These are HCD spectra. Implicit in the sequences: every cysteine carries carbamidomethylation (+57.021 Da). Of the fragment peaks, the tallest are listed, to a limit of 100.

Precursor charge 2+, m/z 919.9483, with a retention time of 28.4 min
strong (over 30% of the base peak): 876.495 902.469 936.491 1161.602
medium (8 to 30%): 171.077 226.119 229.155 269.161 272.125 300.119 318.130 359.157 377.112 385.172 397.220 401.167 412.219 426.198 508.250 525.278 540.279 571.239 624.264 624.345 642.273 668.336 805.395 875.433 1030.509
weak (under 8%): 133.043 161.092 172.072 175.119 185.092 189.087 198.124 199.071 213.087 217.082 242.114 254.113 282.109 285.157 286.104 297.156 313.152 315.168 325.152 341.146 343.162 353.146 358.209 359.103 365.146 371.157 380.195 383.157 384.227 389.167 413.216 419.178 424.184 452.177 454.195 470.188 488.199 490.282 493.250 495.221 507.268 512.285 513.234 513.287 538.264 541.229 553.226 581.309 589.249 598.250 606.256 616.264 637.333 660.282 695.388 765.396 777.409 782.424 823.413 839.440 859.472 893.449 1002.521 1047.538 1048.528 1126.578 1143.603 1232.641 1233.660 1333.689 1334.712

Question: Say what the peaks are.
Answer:
269.161  y2
397.220  y4
525.278  y5
624.345  y6
695.388  y7
839.440  y9
936.491  y10
1161.602  y12
581.309  y12(2+)
1232.641  y13
1333.689  y14
189.087  b2
508.250  y5-NH3
765.396  y8-NH3
171.077  b2-H2O
272.125  b3-H2O
359.157  b4-H2O
488.199  b5-H2O
589.249  b6-H2O
660.282  b7-H2O
161.092  a2
242.114  internal-PGS
285.157  internal-VQG
297.156  internal-APQ
300.119  internal-TSE-H2O
313.152  internal-PGSA
315.168  internal-GSAV
318.130  internal-TSE
380.195  internal-PQPG
389.167  internal-SETA
412.219  internal-PGSAV
419.178  internal-TTSE
538.264  internal-PQPGSA
540.279  internal-PGSAVQ

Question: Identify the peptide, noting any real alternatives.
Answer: STTSETAPQPGSAVQGAHI
Confidence in the match: 99%
Close rivals: none

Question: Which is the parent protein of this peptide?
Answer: Cyclic AMP-dependent transcription factor ATF-1 (ATF1, P18846), residues 7 to 25.

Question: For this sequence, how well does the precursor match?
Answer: The deviation from the calculated m/z of 919.9476 is +0.8 ppm.

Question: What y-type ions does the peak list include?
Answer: y2, y4, y5, y6, y7, y9, y10, y12, y13 and y14.

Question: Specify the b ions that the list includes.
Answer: b2.